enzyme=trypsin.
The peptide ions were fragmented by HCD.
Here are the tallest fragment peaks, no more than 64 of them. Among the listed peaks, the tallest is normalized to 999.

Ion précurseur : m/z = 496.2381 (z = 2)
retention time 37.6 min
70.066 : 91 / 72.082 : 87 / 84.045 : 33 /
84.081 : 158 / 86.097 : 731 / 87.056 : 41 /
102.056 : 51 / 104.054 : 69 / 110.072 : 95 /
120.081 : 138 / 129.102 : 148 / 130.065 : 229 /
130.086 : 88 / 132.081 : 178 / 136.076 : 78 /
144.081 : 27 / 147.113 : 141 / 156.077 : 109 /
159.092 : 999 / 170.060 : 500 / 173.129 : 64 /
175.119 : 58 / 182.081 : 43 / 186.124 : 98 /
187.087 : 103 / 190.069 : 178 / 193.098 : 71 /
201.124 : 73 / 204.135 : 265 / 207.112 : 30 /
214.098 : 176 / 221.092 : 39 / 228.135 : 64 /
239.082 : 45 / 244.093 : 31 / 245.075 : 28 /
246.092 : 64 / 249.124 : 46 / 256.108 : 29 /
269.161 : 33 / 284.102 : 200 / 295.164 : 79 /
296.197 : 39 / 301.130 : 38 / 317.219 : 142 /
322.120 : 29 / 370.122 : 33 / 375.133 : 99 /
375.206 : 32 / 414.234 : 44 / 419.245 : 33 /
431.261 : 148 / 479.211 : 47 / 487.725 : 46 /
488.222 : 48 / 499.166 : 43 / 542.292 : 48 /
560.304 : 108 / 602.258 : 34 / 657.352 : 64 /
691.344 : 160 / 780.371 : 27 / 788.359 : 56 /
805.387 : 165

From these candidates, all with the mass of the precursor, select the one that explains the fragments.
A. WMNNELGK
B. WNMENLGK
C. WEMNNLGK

Option B. The counts of b and y ions that match are 5 for A, 8 for B and 5 for C.

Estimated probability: 99%
Fragment assignments: 84.045 imm E-H2O, 84.081 imm K-NH3, 86.097 imm L/I, 87.056 imm N, 102.056 imm E, 104.054 imm M, 129.102 y1-H2O, 130.086 y1-NH3, 147.113 y1, 159.092 imm W, 186.124 y2-H2O, 204.135 y2, 228.135 int(NL), 244.093 int(EN), 246.092 int(NM), 284.102 b2-NH3, 301.130 b2, 317.219 y3, 375.133 int(NME), 414.234 y4-NH3, 431.261 y4, 487.725 parent-NH3^2, 488.222 parent-NH3^2 13C, 542.292 y5-H2O, 560.304 y5, 691.344 y6, 788.359 y7-NH3, 805.387 y7